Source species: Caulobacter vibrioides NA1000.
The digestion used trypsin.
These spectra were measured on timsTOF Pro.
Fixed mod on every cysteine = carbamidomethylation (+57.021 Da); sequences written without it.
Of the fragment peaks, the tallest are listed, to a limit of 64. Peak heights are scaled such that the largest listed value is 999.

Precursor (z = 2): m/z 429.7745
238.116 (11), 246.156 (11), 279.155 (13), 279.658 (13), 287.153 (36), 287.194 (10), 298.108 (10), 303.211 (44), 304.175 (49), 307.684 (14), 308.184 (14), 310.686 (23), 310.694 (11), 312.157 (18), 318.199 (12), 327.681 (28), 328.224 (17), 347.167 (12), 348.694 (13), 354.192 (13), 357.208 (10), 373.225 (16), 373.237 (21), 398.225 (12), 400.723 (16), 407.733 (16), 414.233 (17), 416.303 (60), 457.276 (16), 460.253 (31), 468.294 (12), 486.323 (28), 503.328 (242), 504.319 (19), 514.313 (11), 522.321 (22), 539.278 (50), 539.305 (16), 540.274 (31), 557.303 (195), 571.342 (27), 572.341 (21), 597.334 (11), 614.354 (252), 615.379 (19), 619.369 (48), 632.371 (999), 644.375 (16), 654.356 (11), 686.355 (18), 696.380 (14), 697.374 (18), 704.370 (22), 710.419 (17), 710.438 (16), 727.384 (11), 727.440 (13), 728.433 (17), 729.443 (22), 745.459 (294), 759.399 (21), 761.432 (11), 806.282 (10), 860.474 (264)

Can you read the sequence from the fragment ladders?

In neutral form, the 2+ precursor at m/z 429.7745 has a mass of 857.534 Da.

Here is the y series, read from the C-terminus and starting from water plus a proton (19.018):
y2 303.211: +284.193 = possibly K + R (order not shown)
y3 416.303: +113.092 = L/I
y4 503.328: +87.025 = S
y5 632.371: +129.043 = E
y6 745.459: +113.088 = L/I
MH+ exceeds the last y ion by 113.08, corresponding to L/I

Reading, N- to C-terminus: LLESL(284.193 Da) (unresolved stretches are given as masses). L = Leu or Ile.

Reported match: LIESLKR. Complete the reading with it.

- KR: calculated 284.196, observed 284.193
Total: 857.533 Da calculated, 857.534 Da from the precursor.

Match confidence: 99%
Peak identities: 303.211 is y2 | 307.684 is y5-H2O^2 | 328.224 is a3 | 373.237 is y6^2 | 416.303 is y3 | 503.328 is y4 | 614.354 is y5-H2O | 632.371 is y5 | 727.440 is y6-H2O | 728.433 is y6-NH3 | 745.459 is y6
Likely also present: FRPLGDR (2+), giving 304.175 is b2 | 347.167 is y3 | 460.253 is y4 | 514.313 is b4 | 557.303 is y5